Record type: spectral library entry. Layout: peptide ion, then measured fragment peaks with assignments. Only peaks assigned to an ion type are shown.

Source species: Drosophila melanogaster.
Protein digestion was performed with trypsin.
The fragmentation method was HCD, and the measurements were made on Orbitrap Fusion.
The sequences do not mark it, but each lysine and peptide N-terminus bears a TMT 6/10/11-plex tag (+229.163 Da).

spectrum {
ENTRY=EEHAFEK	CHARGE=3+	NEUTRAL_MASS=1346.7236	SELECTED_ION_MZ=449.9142
#	MZ	relative abundance	label
1	120.081	21	immonium F
2	181.109	1	internal-HA-CO
3	191.118	10	internal-AF-CO
4	209.104	2	internal-HA
5	219.113	1	internal-AF
6	230.171	34	tag ion
7	249.099	2	internal-EH-H2O
8	249.124	3	internal-FE-CO
9	267.109	3	internal-EH
10	277.119	1	internal-FE
11	304.156	4	b3-H2O^2+
12	313.161	76	b3^2+
13	331.219	9	a1
14	348.680	9	b4^2+
15	359.214	29	b1
16	376.277	37	y1
17	460.262	26	a2
18	487.310	8	y2-H2O
19	488.257	100	b2
20	505.320	39	y2
21	597.322	9	a3
22	625.317	17	b3
23	652.390	26	y3
24	668.360	1	a4
25	696.355	4	b4
26	723.427	10	y4
}
Estimated confidence: confident

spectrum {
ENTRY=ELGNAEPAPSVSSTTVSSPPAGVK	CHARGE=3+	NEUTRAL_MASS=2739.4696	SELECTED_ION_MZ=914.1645
#	MZ	relative abundance	label
1	141.102	4	internal-PA-CO
2	157.097	6	internal-GV
3	167.081	9	internal-PS-H2O
4	169.097	8	internal-PA
5	185.092	12	internal-PS
6	187.108	3	internal-SV
7	226.118	3	internal-PAG
8	230.170	16	tag ion
9	254.113	4	internal-SSP-H2O
10	266.149	14	internal-PAP
11	272.124	3	internal-SSP
12	284.160	5	internal-PSV
13	350.731	7	y5^2+
14	353.181	13	internal-PAPS
15	359.212	9	b1
16	371.192	10	internal-PSVS
17	376.275	26	y1
18	399.257	23	y6^2+
19	422.239	3	internal-PPAGV
20	472.296	7	b2
21	475.343	6	y2
22	529.317	5	b3
23	532.365	23	y3
24	539.282	3	internal-PAPSVS
25	603.402	14	y4
26	615.365	3	a4
27	643.360	19	b4
28	686.402	5	a5
29	700.455	34	y5
30	714.397	26	b5
31	797.507	78	y6
32	815.445	12	a6
33	826.412	3	b6-NH3
34	843.440	100	b6
35	884.539	14	y7
36	940.493	11	b7
37	971.571	23	y8
38	983.535	11	a8
39	993.519	3	b8-H2O
40	1011.529	64	b8
41	1070.639	5	y9
42	1177.605	3	b10-H2O
43	1195.614	5	b10
44	1294.684	4	b11
45	1295.686	4	b11 isotope
}
Estimated confidence: confident

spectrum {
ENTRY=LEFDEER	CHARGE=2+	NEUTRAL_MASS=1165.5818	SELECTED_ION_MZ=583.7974
#	MZ	relative abundance	label
1	120.081	15	immonium F
2	158.092	14	y1-NH3
3	175.119	61	y1
4	230.170	100	tag ion
5	287.134	8	y2-NH3
6	304.161	64	y2
7	315.259	16	a1
8	343.254	21	b1
9	415.193	5	y3-H2O
10	433.203	55	y3
11	444.301	7	a2
12	472.296	37	b2
13	591.369	6	a3
14	619.364	16	b3
15	695.299	18	y5
16	734.391	97	b4
17	824.341	17	y6
18	835.439	17	a5
19	863.434	44	b5
20	964.482	8	a6
21	992.478	9	b6
}
Estimated confidence: confident

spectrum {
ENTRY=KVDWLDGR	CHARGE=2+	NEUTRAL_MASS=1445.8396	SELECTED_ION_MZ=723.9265
#	MZ	relative abundance	label
1	158.092	4	y1-NH3
2	175.119	10	y1
3	215.114	6	y2-NH3
4	230.170	26	tag ion
5	232.140	100	y2
6	330.140	4	y3-NH3
7	347.167	4	y3
8	460.250	2	y4
9	494.304	5	b4^2+
10	550.846	3	b5^2+
11	559.432	6	a1
12	587.427	17	b1
13	608.360	14	b6^2+
14	629.302	2	y5-NH3
15	636.873	2	b7^2+
16	646.330	60	y5
17	658.500	3	a2
18	686.495	5	b2
19	714.922	6	precursor-H2O^2+
20	715.414	13	precursor-NH3^2+
21	744.330	2	y6-NH3
22	761.357	3	y6
23	801.523	53	b3
24	860.425	5	y7
25	959.608	3	a4
26	987.602	5	b4
27	1100.685	4	b5
28	1215.712	31	b6
}
Estimated confidence: confident

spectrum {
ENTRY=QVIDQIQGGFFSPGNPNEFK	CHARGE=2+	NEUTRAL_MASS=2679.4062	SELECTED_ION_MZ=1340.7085
#	MZ	relative abundance	label
1	120.081	4	immonium F
2	212.103	4	internal-NP
3	230.170	55	tag ion
4	244.092	4	internal-DQ
5	269.124	7	internal-PGN
6	330.233	20	a1
7	341.145	6	internal-PNE
8	356.156	3	internal-SPGN
9	357.176	3	internal-IDQ
10	358.228	75	b1
11	376.275	28	y1
12	429.301	17	a2
13	457.296	59	b2
14	488.213	2	internal-PNEF
15	523.343	30	y2
16	542.386	6	a3
17	570.380	30	b3
18	609.262	4	internal-PGNPNE
19	634.375	7	y3-H2O
20	652.386	13	y3
21	668.381	3	b4-NH3
22	685.407	100	b4
23	749.401	3	y4-NH3
24	766.429	5	y4
25	785.471	14	a5
26	813.466	64	b5
27	845.471	5	y5-H2O
28	846.453	3	y5-NH3
29	863.481	73	y5
30	898.555	8	a6
31	926.550	26	b6
32	960.499	3	y6-NH3
33	977.527	7	y6
34	1026.613	3	a7
35	1034.546	5	y7
36	1054.608	16	b7
37	1111.630	5	b8
38	1114.574	5	y8-NH3
39	1131.598	38	y8
40	1168.651	8	b9
41	1218.630	9	y9
42	1287.724	5	a10
43	1315.719	6	b10
44	1365.698	3	y10
45	1366.701	3	y10 isotope
46	1462.787	3	b11
47	1463.791	4	b11 isotope
48	1549.819	3	b12
49	1550.822	3	b12 isotope
50	1626.808	2	y13
51	1627.812	3	y13 isotope
}
Estimated confidence: confident